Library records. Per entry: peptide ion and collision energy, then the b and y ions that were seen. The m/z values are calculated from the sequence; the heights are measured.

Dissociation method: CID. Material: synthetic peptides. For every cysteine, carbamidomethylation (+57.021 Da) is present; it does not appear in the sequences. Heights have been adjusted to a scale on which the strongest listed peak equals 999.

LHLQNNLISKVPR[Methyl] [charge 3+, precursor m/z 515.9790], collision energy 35
peak 189.1346 30 "y1"
peak 251.1503 190 "b2"
peak 257.1790 10 "y4^2"
peak 286.1874 40 "y2"
peak 300.6950 30 "y5^2"
peak 357.2371 40 "y6^2"
peak 360.6930 40 "b6^2"
peak 364.2343 80 "b3"
peak 385.2558 60 "y3"
peak 413.7791 20 "y7^2"
peak 417.2350 50 "b7^2"
peak 470.8005 60 "y8^2"
peak 473.7771 30 "b8^2"
peak 492.2929 70 "b4"
peak 527.8220 40 "y9^2"
peak 591.8513 150 "y10^2"
peak 600.3828 180 "y5"
peak 606.3358 20 "b5"
peak 630.8748 40 "b11^2"
peak 648.3933 999 "y11^2"
peak 679.4012 10 "b12^2"
peak 713.4669 70 "y6"
peak 716.9228 30 "y12^2"
peak 720.3787 40 "b6"
peak 826.5509 30 "y7"
peak 833.4628 60 "b7"
peak 946.5469 20 "b8"

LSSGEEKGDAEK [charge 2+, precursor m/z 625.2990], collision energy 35
peak 201.1234 40 "b2"
peak 288.1554 50 "b3"
peak 345.1768 20 "b4"
peak 347.1925 380 "y3"
peak 388.6929 40 "y7^2"
peak 452.2064 20 "b9^2"
peak 453.2142 10 "y8^2"
peak 462.2195 30 "y4"
peak 481.7249 450 "y9^2"
peak 487.7249 30 "b10^2"
peak 519.2409 100 "y5"
peak 525.2409 999 "y10^2"
peak 552.2462 70 "b11^2"
peak 568.7570 20 "y11^2"
peak 603.2620 160 "b6"
peak 647.3359 20 "y6"
peak 776.3785 70 "y7"
peak 788.3785 20 "b8"
peak 903.4054 140 "b9"
peak 962.4425 370 "y9"
peak 974.4425 20 "b10"
peak 1049.4746 350 "y10"
peak 1103.4851 160 "b11"

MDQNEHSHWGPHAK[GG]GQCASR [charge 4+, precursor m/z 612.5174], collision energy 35
peak 247.0747 20 "b2"
peak 460.7220 20 "y7^2"
peak 486.1985 10 "b12^3"
peak 490.1880 30 "b8^2"
peak 493.2188 30 "y4"
peak 496.2405 90 "y8^2"
peak 509.8776 20 "b13^3"
peak 535.9199 20 "y13^3"
peak 564.7700 100 "y9^2"
peak 583.2276 30 "b9^2"
peak 590.5902 50 "b14^3"
peak 641.8071 60 "y11^2"
peak 652.2836 10 "b16^3"
peak 653.6311 40 "y16^3"
peak 678.2988 40 "y6"
peak 691.6454 110 "y17^3"
peak 728.7942 579 "b12^2"
peak 734.8467 420 "y12^2"
peak 755.2777 30 "b6"
peak 764.3127 10 "b13^2"
peak 772.6739 999 "y19^3"
peak 803.3762 20 "y13^2"
peak 846.8922 10 "y14^2"
peak 915.4217 20 "y15^2"

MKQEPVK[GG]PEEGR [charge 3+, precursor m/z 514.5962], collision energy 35
peak 232.1404 50 "y2"
peak 259.1256 10 "b4^2"
peak 260.1427 40 "b2"
peak 294.1428 270 "y5^2"
peak 357.1862 30 "b6^2"
peak 361.1830 60 "y3"
peak 388.2013 30 "b3"
peak 415.2118 230 "y6^2"
peak 464.7460 80 "y7^2"
peak 478.2551 969 "b7^2"
peak 490.2256 90 "y4"
peak 577.7936 20 "y9^2"
peak 587.2784 999 "y5"
peak 591.3028 10 "b9^2"
peak 614.2966 10 "b5"
peak 641.8229 50 "y10^2"
peak 655.8241 40 "b10^2"
peak 705.8704 120 "y11^2"
peak 713.3651 130 "b6"
peak 829.4163 40 "y6"
peak 955.5030 80 "b7"

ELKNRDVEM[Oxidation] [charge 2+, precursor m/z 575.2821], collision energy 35
peak 166.0532 125 "y1"
peak 295.0958 166 "y2"
peak 371.2289 83 "b3"
peak 394.1642 250 "y3"
peak 428.2378 42 "b7^2"
peak 454.2187 833 "y7^2"
peak 485.2718 42 "b4"
peak 492.7591 458 "b8^2"
peak 509.1912 42 "y4"
peak 510.7608 999 "y8^2"
peak 641.3729 83 "b5"
peak 665.2923 83 "y5"
peak 756.3999 416 "b6"
peak 779.3352 500 "y6"
peak 855.4683 375 "b7"
peak 907.4302 166 "y7"
peak 984.5109 416 "b8"